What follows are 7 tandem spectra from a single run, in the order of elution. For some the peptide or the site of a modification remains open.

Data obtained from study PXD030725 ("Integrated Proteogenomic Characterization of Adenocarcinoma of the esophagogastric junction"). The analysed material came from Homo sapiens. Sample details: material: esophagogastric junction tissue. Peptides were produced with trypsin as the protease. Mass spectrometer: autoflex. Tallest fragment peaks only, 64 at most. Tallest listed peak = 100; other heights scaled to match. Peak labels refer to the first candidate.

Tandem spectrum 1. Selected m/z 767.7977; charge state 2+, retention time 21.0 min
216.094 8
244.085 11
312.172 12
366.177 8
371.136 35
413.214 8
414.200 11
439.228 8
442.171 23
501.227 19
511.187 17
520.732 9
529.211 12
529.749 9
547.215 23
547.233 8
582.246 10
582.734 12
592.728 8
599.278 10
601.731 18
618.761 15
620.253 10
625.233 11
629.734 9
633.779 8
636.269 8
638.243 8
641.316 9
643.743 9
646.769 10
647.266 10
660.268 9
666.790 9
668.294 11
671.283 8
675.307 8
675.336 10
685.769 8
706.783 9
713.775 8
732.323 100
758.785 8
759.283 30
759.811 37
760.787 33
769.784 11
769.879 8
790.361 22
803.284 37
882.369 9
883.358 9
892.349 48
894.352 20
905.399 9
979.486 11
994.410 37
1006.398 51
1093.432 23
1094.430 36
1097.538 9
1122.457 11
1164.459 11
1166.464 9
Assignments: 312.172 [y2] | 732.323 [y5] | 892.349 [y6] | 1006.398 [y7] | 1093.432 [y8] | 547.215 [y8^2+] | 1164.459 [y9] | 582.734 [y9^2+] | 638.243 [y10^2+] | 371.136 [b3] | 442.171 [b4] | 529.211 [b5] | 803.284 [b7] | 629.734 [y10-17^2+] | 511.187 [b5-18] | 625.233 [b6-18] | 758.785 [precursor-18^2+] | 759.283 [precursor-17^2+]
First choice: C[+57.0215]VQ[-17.0265]ASNC[+57.0215]PC[+57.0215]YHR - fair, 75%

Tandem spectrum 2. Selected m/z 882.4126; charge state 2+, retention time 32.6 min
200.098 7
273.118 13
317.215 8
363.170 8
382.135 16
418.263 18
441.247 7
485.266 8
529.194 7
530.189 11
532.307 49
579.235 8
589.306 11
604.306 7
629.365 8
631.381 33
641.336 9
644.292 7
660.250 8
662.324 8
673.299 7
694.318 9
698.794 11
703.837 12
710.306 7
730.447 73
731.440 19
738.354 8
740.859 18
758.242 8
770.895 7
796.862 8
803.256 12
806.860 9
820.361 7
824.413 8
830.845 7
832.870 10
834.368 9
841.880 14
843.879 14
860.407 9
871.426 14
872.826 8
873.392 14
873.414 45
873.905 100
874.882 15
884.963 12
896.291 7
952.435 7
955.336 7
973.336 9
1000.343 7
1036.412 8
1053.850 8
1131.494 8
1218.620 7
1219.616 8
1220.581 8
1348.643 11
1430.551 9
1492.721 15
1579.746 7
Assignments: 317.215 [y3] | 418.263 [y4] | 532.307 [y5] | 631.381 [y6] | 730.447 [y7] | 1218.620 [y11] | 273.118 [b2] | 660.250 [b6] | 694.318 [y13-17^2+] | 529.194 [b5-17] | 803.256 [b7-17] | 873.414 [precursor-18^2+] | 873.905 [precursor-17^2+] | 1219.616 [y11 M+1]
First choice: [+57.0215]-QSSGENC[+57.0215]DVVVNTLGK - fair, 75%

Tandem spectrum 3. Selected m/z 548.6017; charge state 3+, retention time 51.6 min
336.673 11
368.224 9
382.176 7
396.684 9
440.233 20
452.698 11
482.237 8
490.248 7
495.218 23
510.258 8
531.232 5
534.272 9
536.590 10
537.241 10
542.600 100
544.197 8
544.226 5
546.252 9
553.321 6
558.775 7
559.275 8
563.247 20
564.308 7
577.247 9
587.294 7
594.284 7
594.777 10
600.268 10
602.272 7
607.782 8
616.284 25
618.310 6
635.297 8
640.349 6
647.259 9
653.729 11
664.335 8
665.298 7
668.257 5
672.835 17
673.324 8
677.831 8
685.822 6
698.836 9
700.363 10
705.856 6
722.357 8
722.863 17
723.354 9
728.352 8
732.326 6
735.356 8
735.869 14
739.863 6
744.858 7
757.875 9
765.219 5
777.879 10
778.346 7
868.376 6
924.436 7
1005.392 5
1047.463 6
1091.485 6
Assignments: 440.233 [y3] | 553.321 [y4] | 452.698 [y7^2+] | 558.775 [y9^2+] | 616.284 [y10^2+] | 672.835 [y11^2+] | 722.357 [y12^2+] | 757.875 [y13^2+] | 1091.485 [b10] | 735.356 [b13^2+] | 607.782 [y10-17^2+] | 510.258 [b5-18] | 542.600 [precursor-18^3+] | 559.275 [y9^2+ M+1]
First choice: EAVLDVIPTDIHQR + a calcium ion in place of two protons (+37.947 Da) (site open) - good, 90%

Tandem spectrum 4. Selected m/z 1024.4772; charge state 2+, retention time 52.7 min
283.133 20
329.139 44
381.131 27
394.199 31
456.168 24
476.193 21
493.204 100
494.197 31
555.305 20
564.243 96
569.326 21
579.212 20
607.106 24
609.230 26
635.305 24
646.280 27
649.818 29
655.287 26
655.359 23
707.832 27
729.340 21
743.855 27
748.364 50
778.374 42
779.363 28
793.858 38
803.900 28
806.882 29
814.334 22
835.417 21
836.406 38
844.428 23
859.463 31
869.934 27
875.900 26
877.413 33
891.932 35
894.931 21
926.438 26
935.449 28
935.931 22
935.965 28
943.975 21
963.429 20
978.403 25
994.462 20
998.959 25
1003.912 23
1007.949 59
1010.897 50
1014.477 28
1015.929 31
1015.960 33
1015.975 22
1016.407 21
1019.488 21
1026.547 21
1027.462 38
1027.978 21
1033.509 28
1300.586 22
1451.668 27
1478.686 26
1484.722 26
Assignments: 493.204 [y4] | 564.243 [y5] | 748.364 [y7] | 1451.668 [y13] | 1300.586 [b12] | 1484.722 [b14] | 778.374 [b15^2+] | 891.932 [b17^2+] | 935.449 [b18^2+] | 926.438 [b18-18^2+] | 1015.960 [precursor-17^2+]
First choice: DKAPGQLEC[+57.0215]ETAIAALNSC[+57.0215] - tentative, 40%

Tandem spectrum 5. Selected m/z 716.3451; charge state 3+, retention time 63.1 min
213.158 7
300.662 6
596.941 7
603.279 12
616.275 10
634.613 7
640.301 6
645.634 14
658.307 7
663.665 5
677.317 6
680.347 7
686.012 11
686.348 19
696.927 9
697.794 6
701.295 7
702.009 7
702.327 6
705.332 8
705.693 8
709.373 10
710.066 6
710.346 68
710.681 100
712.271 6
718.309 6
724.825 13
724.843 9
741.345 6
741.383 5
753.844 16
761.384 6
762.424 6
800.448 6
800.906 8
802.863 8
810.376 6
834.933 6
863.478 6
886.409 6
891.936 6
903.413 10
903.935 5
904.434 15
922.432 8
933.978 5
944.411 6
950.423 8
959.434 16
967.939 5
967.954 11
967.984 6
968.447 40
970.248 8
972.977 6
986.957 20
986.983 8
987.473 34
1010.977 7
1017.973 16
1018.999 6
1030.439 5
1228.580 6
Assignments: 300.662 [y5^2+] | 753.844 [y13^2+] | 810.376 [y14^2+] | 903.413 [y15^2+] | 967.939 [y16^2+] | 213.158 [b2] | 986.957 [b17^2+] | 959.434 [y16-17^2+] | 710.346 [precursor-18^3+] | 710.681 [precursor-18^3+ M+1]
First choice: LVEWIIVQC[+57.0215]GPDVGRPDR, carrying a calcium ion in place of two protons (+37.947 Da) at an undetermined site - tentative, 40%

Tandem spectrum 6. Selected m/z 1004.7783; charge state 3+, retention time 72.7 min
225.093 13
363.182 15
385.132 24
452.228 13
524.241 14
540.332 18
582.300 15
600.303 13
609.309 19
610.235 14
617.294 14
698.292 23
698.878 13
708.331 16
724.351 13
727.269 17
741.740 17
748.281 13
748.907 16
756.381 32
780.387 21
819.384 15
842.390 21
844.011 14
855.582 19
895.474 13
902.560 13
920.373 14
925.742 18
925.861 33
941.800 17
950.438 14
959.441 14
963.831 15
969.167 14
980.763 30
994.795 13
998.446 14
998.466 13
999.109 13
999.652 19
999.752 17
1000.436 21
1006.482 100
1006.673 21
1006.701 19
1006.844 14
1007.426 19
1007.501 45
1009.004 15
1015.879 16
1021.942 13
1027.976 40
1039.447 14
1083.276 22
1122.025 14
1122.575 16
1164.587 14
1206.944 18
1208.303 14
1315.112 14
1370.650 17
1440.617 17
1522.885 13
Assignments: none
First choice: none found

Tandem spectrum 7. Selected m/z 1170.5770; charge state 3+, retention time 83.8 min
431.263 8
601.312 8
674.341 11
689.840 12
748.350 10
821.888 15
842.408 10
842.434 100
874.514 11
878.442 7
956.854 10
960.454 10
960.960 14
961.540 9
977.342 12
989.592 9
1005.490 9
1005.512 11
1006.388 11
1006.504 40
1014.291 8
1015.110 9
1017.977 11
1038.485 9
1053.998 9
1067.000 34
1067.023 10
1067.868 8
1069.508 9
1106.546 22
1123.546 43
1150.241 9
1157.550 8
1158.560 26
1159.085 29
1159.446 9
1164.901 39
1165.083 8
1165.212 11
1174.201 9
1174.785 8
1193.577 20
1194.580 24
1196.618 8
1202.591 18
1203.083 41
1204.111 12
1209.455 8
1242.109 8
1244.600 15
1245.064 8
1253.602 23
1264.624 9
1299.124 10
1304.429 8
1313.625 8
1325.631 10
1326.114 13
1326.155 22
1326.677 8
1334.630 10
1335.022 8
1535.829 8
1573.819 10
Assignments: 431.263 [y4] | 674.341 [y6] | 842.434 [y8] | 1005.490 [y9] | 1106.546 [y10] | 1193.577 [y11] | 1264.624 [y12] | 748.350 [b13^2+] | 821.888 [b14^2+] | 878.442 [b15^2+] | 1067.000 [b18^2+] | 1123.546 [b19^2+] | 1159.085 [b20^2+] | 1202.591 [b21^2+] | 1334.630 [b23^2+] | 1244.600 [b22-17^2+] | 1325.631 [b23-18^2+] | 1326.114 [b23-17^2+] | 1164.901 [precursor-17^3+] | 1194.580 [y11 M+1] | 1203.083 [b21^2+ M+1]
First choice: ARPGMVSTFEQYQFLYDVIASTYPAQN[+0.9840]GQVK - good, 85%
Theoretical neutral mass: 3508.6973 Da
Cleavages seen: 11 of 30